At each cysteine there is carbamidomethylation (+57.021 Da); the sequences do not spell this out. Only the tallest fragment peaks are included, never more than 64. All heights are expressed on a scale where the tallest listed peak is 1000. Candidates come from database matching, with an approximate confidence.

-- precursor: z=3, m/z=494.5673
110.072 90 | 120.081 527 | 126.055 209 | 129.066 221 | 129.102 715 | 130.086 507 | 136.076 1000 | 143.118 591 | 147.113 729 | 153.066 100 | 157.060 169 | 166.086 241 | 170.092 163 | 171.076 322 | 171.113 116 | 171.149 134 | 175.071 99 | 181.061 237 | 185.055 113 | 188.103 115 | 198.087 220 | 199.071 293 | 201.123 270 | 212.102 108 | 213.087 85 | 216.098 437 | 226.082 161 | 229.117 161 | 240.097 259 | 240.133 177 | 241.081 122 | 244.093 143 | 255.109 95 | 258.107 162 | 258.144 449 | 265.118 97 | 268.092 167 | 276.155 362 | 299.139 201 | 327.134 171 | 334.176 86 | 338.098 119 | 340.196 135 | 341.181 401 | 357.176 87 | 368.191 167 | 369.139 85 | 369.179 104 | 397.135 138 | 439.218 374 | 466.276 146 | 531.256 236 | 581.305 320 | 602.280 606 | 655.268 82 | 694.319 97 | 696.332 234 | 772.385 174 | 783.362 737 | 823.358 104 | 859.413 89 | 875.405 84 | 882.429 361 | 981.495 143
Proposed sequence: NEQEVVSDDRYK - near certain
Formula: C61H96N18O25; Monoisotopic mass: 1480.6794 Da; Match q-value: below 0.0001; Residues the ladder does not order: N1-E2, Q3-E4, R10-Y11
Ion assignments: y_1 at 147.113 | y_3 at 466.276 | y_4 at 581.305 | y_5 at 696.332 | y_6 at 783.362 | y_7 at 882.429 | y_8 at 981.495 | b_2 at 244.093 | y_1-18 at 129.102 | y_1-17 at 130.086 | b_2-18 at 226.082 | a_2 at 216.098 | internal QEV at 357.176 | Imm-Y at 136.076

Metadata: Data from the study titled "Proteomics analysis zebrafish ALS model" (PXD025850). Biological source: Danio rerio. Conditions of this sample: material: whole larvae; time: 6 days post fertilization. The digesting enzyme was trypsin. What were the spectra measured on? Q Exactive.